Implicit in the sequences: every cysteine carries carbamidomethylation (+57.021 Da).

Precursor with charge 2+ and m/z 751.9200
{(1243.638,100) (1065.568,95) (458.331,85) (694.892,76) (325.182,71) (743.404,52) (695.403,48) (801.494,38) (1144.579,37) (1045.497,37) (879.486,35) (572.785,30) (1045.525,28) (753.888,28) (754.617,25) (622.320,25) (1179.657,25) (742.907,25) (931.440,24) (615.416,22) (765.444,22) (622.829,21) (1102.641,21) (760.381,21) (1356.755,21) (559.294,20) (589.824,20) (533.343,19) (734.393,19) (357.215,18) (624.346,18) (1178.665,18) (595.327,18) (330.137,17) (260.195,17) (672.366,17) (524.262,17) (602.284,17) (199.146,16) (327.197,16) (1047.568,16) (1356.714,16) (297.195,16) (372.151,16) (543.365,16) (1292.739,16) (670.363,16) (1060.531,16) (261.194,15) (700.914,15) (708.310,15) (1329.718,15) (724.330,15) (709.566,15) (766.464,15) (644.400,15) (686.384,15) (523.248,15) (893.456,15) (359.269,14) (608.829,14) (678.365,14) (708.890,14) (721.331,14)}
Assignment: NPILWNVADVVIK plus a sodium ion in place of a proton (+21.982 Da), site not determined
Conf.: good, 90%
Taxon: Homo sapiens
Interpreted peaks:
{(1243.638,100)(b11) (1065.568,95)(y9) (458.331,85)(y4) (694.892,76)(y12^2) (325.182,71)(b3) (743.404,52)(precursor-NH3^2) (695.403,48)(unknown) (801.494,38)(unknown) (1144.579,37)(b10) (1045.497,37)(b9) (879.486,35)(y8) (572.785,30)(unknown) (1045.525,28)(unknown) (753.888,28)(unknown) (754.617,25)(unknown) (622.320,25)(unknown) (1179.657,25)(unknown) (742.907,25)(precursor-H2O^2) (931.440,24)(unknown) (615.416,22)(unknown) (765.444,22)(y7) (622.829,21)(unknown) (1102.641,21)(unknown) (760.381,21)(unknown) (1356.755,21)(unknown) (559.294,20)(unknown) (589.824,20)(y10^2) (533.343,19)(unknown) (734.393,19)(unknown) (357.215,18)(unknown) (624.346,18)(b5) (1178.665,18)(y10) (595.327,18)(unknown) (330.137,17)(unknown) (260.195,17)(y2) (672.366,17)(unknown) (524.262,17)(unknown) (602.284,17)(unknown) (199.146,16)(unknown) (327.197,16)(unknown) (1047.568,16)(y9-H2O) (1356.714,16)(b12) (297.195,16)(a3) (372.151,16)(unknown) (543.365,16)(unknown) (1292.739,16)(unknown) (670.363,16)(unknown) (1060.531,16)(unknown) (261.194,15)(unknown) (700.914,15)(unknown) (708.310,15)(unknown) (1329.718,15)(unknown) (724.330,15)(unknown) (709.566,15)(unknown) (766.464,15)(unknown) (644.400,15)(unknown) (686.384,15)(y12-NH3^2) (523.248,15)(unknown) (893.456,15)(unknown) (359.269,14)(y3) (608.829,14)(unknown) (678.365,14)(unknown) (708.890,14)(unknown) (721.331,14)(unknown)}

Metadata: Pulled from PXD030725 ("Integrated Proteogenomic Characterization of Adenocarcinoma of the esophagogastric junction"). Source species: Homo sapiens. Tissue ground under liquid nitrogen, lysed, TCA precipitated, trypsin digested; phosphopeptides enriched by IMAC; nanoElute reversed-phase gradient, timsTOF Pro in PASEF mode. Sample details: material: esophagogastric junction tissue. Protein digestion was performed with trypsin.